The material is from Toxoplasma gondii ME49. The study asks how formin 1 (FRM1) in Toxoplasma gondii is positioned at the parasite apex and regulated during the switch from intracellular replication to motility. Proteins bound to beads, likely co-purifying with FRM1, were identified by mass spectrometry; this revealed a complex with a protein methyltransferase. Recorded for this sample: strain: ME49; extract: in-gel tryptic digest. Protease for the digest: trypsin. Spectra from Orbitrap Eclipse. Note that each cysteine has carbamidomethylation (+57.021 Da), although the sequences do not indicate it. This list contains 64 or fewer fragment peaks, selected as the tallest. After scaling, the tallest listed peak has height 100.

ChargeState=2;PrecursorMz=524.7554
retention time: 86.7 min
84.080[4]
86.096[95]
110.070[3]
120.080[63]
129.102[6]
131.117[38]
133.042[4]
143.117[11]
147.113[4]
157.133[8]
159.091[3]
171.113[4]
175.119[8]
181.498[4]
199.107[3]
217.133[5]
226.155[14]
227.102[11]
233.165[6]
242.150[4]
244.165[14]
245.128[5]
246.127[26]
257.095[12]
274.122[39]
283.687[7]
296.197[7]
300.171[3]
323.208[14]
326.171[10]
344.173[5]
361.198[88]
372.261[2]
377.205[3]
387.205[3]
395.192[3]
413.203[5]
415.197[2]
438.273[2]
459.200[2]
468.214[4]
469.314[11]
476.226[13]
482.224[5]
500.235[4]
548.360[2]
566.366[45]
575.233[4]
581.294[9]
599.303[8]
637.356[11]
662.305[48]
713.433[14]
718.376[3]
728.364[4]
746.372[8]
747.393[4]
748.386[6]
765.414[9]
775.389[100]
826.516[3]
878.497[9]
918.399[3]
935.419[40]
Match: LCLWDWR [99%]
Precursor error: +0.2 ppm | Bond coverage: 6 of 6 | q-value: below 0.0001 | From protein: WD domain, G-beta repeat-containing protein (TGME49_294250, A0A125YFJ0) | Residues whose order the peaks leave open: none
Identified fragments: {"86.096": "imm L/I", "133.042": "imm C(cam)", "159.091": "imm W", "175.119": "y1", "246.127": "a2", "274.122": "b2", "300.171": "int. LW", "344.173": "y2-NH3", "361.198": "y2", "387.205": "b3", "415.197": "int. LWD", "459.200": "y3-NH3", "468.214": "y6²⁺", "476.226": "y3", "662.305": "y4", "775.389": "y5", "918.399": "y6-NH3", "935.419": "y6"}
Probable co-eluting peptide: GLLQLFTEK, 2+, precursor 524.81. Ions: y1 147.113, b2 171.113, y3 377.205, y5 637.356, y6 765.414, y7 878.497